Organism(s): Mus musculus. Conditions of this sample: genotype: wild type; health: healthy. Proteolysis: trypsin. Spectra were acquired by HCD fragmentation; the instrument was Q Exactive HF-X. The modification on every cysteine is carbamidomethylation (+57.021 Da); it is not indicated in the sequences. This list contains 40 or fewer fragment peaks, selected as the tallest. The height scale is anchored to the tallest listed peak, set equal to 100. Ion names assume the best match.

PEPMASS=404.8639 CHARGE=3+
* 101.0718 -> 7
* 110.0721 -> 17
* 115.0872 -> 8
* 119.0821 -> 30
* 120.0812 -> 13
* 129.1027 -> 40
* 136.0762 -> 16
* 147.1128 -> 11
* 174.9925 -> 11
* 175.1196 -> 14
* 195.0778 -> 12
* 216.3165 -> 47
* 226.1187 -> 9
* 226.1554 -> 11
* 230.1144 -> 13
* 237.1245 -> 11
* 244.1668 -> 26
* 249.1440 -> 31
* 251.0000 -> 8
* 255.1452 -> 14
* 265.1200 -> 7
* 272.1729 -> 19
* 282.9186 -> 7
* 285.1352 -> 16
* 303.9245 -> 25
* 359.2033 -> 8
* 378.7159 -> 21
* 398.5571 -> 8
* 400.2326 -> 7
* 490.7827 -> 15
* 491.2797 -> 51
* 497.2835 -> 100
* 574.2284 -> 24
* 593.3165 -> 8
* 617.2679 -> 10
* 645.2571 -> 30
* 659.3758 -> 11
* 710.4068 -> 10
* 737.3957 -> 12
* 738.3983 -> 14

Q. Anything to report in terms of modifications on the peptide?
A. No modifications to list.

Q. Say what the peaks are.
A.
y1+ 175.1196
y2+ 272.1729
y3+ 400.2326
y4+ 497.2835
y4++ 249.1440
b2+ 285.1352
b5+ 574.2284
b6+ 645.2571
y2-NH3+ 255.1452
a6+ 617.2679
Imm-Q 101.0718
Imm-H 110.0721
Imm-F 120.0812

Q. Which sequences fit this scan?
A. HFSSDAAPQPR - 99%